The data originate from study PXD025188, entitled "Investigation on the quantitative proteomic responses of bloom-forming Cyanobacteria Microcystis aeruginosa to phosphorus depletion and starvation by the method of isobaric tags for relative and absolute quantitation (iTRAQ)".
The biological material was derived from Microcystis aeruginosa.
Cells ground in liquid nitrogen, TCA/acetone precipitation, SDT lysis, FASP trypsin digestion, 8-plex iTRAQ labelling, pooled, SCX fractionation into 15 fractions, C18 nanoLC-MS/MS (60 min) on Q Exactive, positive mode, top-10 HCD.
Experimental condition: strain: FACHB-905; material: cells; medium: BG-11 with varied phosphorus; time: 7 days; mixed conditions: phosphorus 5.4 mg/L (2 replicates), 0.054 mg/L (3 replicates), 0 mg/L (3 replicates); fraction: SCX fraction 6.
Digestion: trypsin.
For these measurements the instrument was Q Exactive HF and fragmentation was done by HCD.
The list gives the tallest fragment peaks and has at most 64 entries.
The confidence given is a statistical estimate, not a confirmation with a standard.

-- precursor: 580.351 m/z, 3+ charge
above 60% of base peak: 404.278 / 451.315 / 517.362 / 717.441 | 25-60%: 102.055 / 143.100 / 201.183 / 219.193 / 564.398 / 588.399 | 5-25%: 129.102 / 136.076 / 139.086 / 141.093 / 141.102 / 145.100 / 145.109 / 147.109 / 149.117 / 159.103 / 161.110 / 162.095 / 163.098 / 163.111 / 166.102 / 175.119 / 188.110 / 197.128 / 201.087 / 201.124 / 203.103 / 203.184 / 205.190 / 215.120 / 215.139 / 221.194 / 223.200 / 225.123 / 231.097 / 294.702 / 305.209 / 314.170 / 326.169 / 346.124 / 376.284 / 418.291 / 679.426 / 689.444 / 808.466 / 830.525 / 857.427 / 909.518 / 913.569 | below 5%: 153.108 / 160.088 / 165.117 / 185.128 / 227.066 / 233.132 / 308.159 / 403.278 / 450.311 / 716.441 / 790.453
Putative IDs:
  [iTRAQ8plex]-VIAELTEN[Deamidated]LK[iTRAQ8plex] - 0.99
PTMs: an iTRAQ 8-plex tag on the N-terminus, deamidation on N8 and an iTRAQ 8-plex tag on K10
Elemental formula: C64[13C]14H135N17[15N]2O24
Calculated monoisotopic mass: 1738.0338 Da
Matched intensity: 60%
Cleavages seen: 9 of 9
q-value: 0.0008
From protein: Tritium exchange subunit (MAE_45040, B0JTM3)
Position in protein: 38-47
Taxon: Microcystis aeruginosa
Precursor neutral mass: 1738.031 Da
Annotated peaks:
102.06  imm E
185.13  internal IA
197.13  internal LT-H2O
201.09  internal AE
203.10  internal TE-CO
215.14  internal LT
231.10  internal TE
305.21  tag ion
314.17  internal IAE
346.12  internal TEN[Deamidated]
376.28  a1
404.28  b1
451.32  y1
517.36  b2
564.40  y2
588.40  b3
679.43  y3
689.44  a4
717.44  b4
790.45  y4-H2O
808.47  y4
830.53  b5
909.52  y5
913.57  b6-H2O